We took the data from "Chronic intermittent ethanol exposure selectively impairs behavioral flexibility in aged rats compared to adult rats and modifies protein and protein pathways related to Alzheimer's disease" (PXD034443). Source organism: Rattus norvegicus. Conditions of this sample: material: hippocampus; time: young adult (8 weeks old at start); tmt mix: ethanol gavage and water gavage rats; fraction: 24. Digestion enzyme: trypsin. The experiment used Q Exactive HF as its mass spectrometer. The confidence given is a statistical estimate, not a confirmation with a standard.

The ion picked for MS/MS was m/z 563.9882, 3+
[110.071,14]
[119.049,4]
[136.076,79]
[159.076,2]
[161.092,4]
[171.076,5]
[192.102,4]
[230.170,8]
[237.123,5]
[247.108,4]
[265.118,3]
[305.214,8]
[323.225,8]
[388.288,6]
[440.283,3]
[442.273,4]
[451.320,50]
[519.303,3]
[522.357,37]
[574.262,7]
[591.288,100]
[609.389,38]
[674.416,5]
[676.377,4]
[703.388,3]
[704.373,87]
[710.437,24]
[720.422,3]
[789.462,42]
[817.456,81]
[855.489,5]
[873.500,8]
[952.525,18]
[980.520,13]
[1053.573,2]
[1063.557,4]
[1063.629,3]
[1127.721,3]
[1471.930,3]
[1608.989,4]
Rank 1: RVYGDIIYTSAK[TMTpro]
Estimated confidence: 99%
Precursor mass error: +0.3 ppm
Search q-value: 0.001
Protein match: Succinate-semialdehyde dehydrogenase, mitochondrial (Aldh5a1, P51650)
Taxon: Rattus norvegicus
Observed mass: 1688.943 Da
Matched peaks:
136.08,Y immonium
159.08,int. SA
237.12,int. YT-CO
247.11,int. YT-H2O
265.12,int. YT
305.21,cleaved tag
451.32,y(1)
522.36,y(2)
574.26,b(5)-NH3
591.29,b(5)
609.39,y(3)
676.38,a(6)
704.37,b(6)
710.44,y(4)
789.46,a(7)
817.46,b(7)
855.49,y(5)-H2O
873.50,y(5)
952.53,a(8)
980.52,b(8)
1063.56,b(9)-H2O